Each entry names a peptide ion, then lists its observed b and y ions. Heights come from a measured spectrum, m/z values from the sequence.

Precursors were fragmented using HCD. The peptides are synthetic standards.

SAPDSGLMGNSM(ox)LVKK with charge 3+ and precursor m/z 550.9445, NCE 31
mass=746.879, height=1.000 [y14²⁺]
mass=698.352, height=0.641 [y13²⁺]
mass=640.839, height=0.492 [y12²⁺]
mass=159.076, height=0.393 [b2]
mass=892.492, height=0.386 [y8]
mass=1023.533, height=0.254 [y9]
mass=147.113, height=0.239 [y1]
mass=275.208, height=0.209 [y2]
mass=597.323, height=0.157 [y11²⁺]
mass=512.270, height=0.152 [y9²⁺]
mass=721.428, height=0.130 [y6]
mass=446.750, height=0.089 [y8²⁺]
mass=835.471, height=0.087 [y7]
mass=374.276, height=0.084 [y3]
mass=487.360, height=0.071 [y4]
mass=361.217, height=0.046 [y6²⁺]
mass=568.812, height=0.040 [y10²⁺]
mass=418.239, height=0.032 [y7²⁺]

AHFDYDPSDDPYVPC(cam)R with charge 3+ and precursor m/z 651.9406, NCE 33
mass=432.202, height=1.000 [y3]
mass=749.289, height=0.614 [b6]
mass=791.387, height=0.584 [y6]
mass=531.271, height=0.378 [y4]
mass=209.103, height=0.372 [b2]
mass=694.334, height=0.353 [y5]
mass=396.197, height=0.298 [y6²⁺]
mass=356.172, height=0.171 [b3]
mass=1163.428, height=0.139 [b10]
mass=471.199, height=0.134 [b4]
mass=175.119, height=0.115 [y1]
mass=216.605, height=0.113 [y3²⁺]
mass=634.262, height=0.110 [b5]
mass=335.150, height=0.052 [y2]
mass=906.414, height=0.050 [y7]
mass=1021.441, height=0.046 [y8]
mass=1048.401, height=0.037 [b9]
mass=423.674, height=0.029 [b7²⁺]
mass=630.744, height=0.029 [b11²⁺]
mass=1108.473, height=0.022 [y9]
mass=1423.544, height=0.020 [b12]
mass=933.374, height=0.018 [b8]
mass=453.711, height=0.014 [y7²⁺]
mass=467.190, height=0.014 [b8²⁺]
mass=603.266, height=0.013 [y10²⁺]
mass=582.217, height=0.012 [b10²⁺]
mass=846.342, height=0.012 [b7]
mass=375.148, height=0.009 [b6²⁺]
mass=266.139, height=0.007 [y4²⁺]
mass=712.276, height=0.007 [b12²⁺]
mass=1260.480, height=0.004 [b11]

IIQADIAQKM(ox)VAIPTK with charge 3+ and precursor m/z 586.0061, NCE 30
mass=345.213, height=1.000 [y3]
mass=765.421, height=0.729 [y14²⁺]
mass=701.392, height=0.375 [y13²⁺]
mass=227.175, height=0.298 [b2]
mass=821.963, height=0.175 [y15²⁺]
mass=725.419, height=0.128 [b7]
mass=665.874, height=0.099 [y12²⁺]
mass=458.297, height=0.090 [y4]
mass=355.234, height=0.089 [b3]
mass=551.818, height=0.088 [y10²⁺]
mass=147.113, height=0.086 [y1]
mass=608.360, height=0.085 [y11²⁺]
mass=529.334, height=0.078 [y5]
mass=1102.629, height=0.062 [y10]
mass=248.160, height=0.051 [y2]
mass=903.533, height=0.048 [y8]
mass=775.438, height=0.046 [y7]
mass=654.382, height=0.039 [b6]
mass=628.403, height=0.039 [y6]
mass=1031.592, height=0.034 [y9]
mass=452.270, height=0.028 [y8²⁺]
mass=516.299, height=0.014 [y9²⁺]
mass=541.298, height=0.012 [b5]
mass=1298.714, height=0.012 [b12]
mass=1215.713, height=0.011 [y11]

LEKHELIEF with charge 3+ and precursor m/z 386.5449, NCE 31
mass=166.086, height=1.000 [y1]
mass=637.330, height=0.390 [b5]
mass=750.414, height=0.313 [b6]
mass=375.711, height=0.196 [b6²⁺]
mass=243.134, height=0.167 [b2]
mass=508.288, height=0.154 [b4]
mass=319.169, height=0.065 [b5²⁺]

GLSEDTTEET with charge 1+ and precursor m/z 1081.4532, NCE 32
mass=258.145, height=1.000 [b3]
mass=171.113, height=0.799 [b2]
mass=603.262, height=0.614 [b6]
mass=502.214, height=0.603 [b5]
mass=387.187, height=0.579 [b4]
mass=249.108, height=0.396 [y2]
mass=120.066, height=0.315 [y1]
mass=704.310, height=0.266 [b7]
mass=378.151, height=0.215 [y3]
mass=479.198, height=0.179 [y4]
mass=833.352, height=0.139 [b8]
mass=580.246, height=0.096 [y5]
mass=962.395, height=0.051 [b9]